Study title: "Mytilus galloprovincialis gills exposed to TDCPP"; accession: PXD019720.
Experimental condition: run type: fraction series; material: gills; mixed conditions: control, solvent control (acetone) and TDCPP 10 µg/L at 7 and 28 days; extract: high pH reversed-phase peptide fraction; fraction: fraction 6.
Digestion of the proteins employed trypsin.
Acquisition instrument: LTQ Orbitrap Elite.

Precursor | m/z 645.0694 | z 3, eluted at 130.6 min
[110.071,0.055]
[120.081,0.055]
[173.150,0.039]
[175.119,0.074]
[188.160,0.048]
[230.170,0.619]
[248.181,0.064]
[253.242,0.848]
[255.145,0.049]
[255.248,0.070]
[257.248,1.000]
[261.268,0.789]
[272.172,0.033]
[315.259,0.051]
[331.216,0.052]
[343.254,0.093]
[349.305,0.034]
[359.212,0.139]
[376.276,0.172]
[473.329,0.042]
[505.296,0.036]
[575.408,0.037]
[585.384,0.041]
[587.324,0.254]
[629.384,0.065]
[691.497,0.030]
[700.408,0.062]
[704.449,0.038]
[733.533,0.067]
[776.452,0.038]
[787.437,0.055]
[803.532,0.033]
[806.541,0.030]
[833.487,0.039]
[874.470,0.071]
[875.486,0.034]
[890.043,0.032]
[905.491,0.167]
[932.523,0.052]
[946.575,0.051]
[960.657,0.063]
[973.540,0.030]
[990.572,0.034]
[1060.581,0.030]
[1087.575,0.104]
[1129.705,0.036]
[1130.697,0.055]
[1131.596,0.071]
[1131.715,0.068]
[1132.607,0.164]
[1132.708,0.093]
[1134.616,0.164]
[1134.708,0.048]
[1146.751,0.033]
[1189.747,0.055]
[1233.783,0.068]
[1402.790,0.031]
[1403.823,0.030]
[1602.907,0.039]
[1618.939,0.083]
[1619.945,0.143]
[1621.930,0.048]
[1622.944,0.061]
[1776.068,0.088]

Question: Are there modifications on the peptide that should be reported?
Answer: Yes. On the peptide: a TMT 6/10/11-plex tag on the N-terminus, a TMT 6/10/11-plex tag on K10 and a TMT 6/10/11-plex tag on K11.

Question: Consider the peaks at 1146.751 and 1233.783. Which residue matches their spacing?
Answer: The gap amounts to 87.032; the matching residue is serine (S) at residue mass 87.032.

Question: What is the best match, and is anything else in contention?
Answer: (tmt)-EIDLSSVNLK(tmt)K(tmt)
Conf.: very strong, 99%

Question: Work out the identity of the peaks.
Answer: cleaved tag 230.17, b3 587.32, y1 376.28, b1 359.21, b8 1087.58, b6 874.47, y7 1233.78, y2 733.53, y4 960.66, b4 700.41, b5 787.44, a1 331.22, y6 1146.75, b7 973.54